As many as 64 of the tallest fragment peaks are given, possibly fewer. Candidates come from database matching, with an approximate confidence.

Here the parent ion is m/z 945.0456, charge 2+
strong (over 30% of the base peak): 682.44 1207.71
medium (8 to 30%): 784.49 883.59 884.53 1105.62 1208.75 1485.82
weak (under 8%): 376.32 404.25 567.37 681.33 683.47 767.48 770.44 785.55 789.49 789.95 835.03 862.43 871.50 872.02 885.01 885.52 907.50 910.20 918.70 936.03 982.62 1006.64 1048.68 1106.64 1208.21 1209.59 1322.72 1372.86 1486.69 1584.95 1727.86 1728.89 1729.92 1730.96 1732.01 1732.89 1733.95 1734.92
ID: (tmtpro)-VYDPQVVPGLLQTR (99%)
Modifications: a TMTpro tag on the N-terminus
Precursor mass error: +1.2 ppm
Explained intensity: 72%
Protein match: Putative DNA-binding protein (KY5_3491, A0A291Q9Y5)
Residues: 112-125
Neutral mass: 1888.077 Da
Order taken from the database: P4-Q5, P8-L10, L11-R14
Ion assignments:
376.32,a1
567.37,b2
682.44,b3
683.47,b3 isotope
784.49,y7
785.55,y7 isotope
883.59,y8
907.50,b5
1006.64,b6
1105.62,b7
1106.64,b7 isotope
1207.71,y11
1322.72,y12
1372.86,b10
1485.82,y13
1486.69,y13 isotope

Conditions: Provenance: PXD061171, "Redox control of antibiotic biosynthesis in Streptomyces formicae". The sample is from Streptomyces formicae. The sample: material: whole-cell biomass; medium: SFM agar; time: 5 days growth. The digestion used trypsin. The instrument in this experiment was Orbitrap Eclipse; ions were fragmented by CID. Fragments were measured at unit resolution, so match them within 0.5 m/z.